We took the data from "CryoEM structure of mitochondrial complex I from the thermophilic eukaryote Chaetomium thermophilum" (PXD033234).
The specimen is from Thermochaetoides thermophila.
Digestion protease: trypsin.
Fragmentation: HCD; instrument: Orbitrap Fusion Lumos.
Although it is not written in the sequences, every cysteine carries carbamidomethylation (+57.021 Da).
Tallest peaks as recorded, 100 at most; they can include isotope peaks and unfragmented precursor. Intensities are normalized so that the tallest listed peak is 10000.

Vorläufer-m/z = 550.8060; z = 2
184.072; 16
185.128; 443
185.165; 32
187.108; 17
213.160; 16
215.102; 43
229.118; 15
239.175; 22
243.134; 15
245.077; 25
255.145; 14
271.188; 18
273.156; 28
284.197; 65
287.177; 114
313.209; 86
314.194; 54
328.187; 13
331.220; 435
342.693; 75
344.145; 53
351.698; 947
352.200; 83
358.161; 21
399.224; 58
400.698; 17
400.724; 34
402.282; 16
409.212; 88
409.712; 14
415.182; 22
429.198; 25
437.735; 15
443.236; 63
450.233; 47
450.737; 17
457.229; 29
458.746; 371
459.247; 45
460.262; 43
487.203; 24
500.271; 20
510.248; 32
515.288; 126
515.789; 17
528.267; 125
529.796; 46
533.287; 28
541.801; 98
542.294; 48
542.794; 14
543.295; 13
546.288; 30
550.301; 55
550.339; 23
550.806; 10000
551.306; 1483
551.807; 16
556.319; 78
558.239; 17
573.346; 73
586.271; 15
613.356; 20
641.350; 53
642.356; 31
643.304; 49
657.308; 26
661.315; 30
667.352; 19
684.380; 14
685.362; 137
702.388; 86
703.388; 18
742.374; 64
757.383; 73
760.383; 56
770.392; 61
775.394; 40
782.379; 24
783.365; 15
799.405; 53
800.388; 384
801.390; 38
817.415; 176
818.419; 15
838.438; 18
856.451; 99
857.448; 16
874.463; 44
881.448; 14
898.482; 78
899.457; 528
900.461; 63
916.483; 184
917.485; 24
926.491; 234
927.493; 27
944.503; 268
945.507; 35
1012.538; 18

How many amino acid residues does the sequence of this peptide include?
9 residues long.

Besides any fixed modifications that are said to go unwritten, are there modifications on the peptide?
The answer is no.

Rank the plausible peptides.
AIVDEIERR
Confidence: high, 99%
Other possibilities: n/a

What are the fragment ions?
m/z 331.220: y2
m/z 460.262: y3
m/z 573.346: y4
m/z 287.177: y4++
m/z 702.388: y5
m/z 351.698: y5++
m/z 817.415: y6
m/z 409.212: y6++
m/z 916.483: y7
m/z 458.746: y7++
m/z 515.288: y8++
m/z 185.128: b2
m/z 284.197: b3
m/z 399.224: b4
m/z 528.267: b5
m/z 641.350: b6
m/z 770.392: b7
m/z 926.491: b8
m/z 313.209: y2-H2O
m/z 314.194: y2-NH3
m/z 443.236: y3-NH3
m/z 556.319: y4-NH3
m/z 684.380: y5-H2O
m/z 685.362: y5-NH3
m/z 342.693: y5-H2O++
m/z 799.405: y6-H2O
m/z 800.388: y6-NH3
m/z 400.698: y6-NH3++
m/z 899.457: y7-NH3
m/z 450.233: y7-NH3++
m/z 1012.538: y8-NH3
m/z 500.271: a5
m/z 613.356: a6
m/z 541.801: p-H2O++
m/z 542.294: p-NH3++
m/z 550.806: p++
m/z 185.165: internal-IV-CO
m/z 187.108: internal-VD-CO
m/z 213.160: internal-IV
m/z 215.102: internal-VD
m/z 243.134: internal-EI
m/z 245.077: internal-DE
m/z 328.187: internal-IVD
m/z 344.145: internal-VDE
m/z 358.161: internal-DEI
m/z 457.229: internal-IVDE
m/z 487.203: internal-DEIE
m/z 352.200: y5++ isotope
m/z 409.712: y6++ isotope
m/z 450.737: y7-NH3++ isotope
m/z 459.247: y7++ isotope
m/z 515.789: y8++ isotope
m/z 542.794: p-NH3++ isotope
m/z 543.295: p-NH3++ 2nd isotope
m/z 551.306: p++ isotope
m/z 551.807: p++ 2nd isotope
m/z 642.356: b6 isotope
m/z 703.388: y5 isotope
m/z 801.390: y6-NH3 isotope
m/z 818.419: y6 isotope
m/z 900.461: y7-NH3 isotope
m/z 917.485: y7 isotope
m/z 927.493: b8 isotope

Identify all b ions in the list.
b2, b3, b4, b5, b6, b7 and b8.

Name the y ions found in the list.
y2, y3, y4, y5, y6, y7 and y8.

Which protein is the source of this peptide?
ATP synthase subunit d, mitochondrial (CTHT_0014470, G0S1Q8, Chaetomium thermophilum), residues 66 to 74.

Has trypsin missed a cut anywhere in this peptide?
1 left uncut: after R8.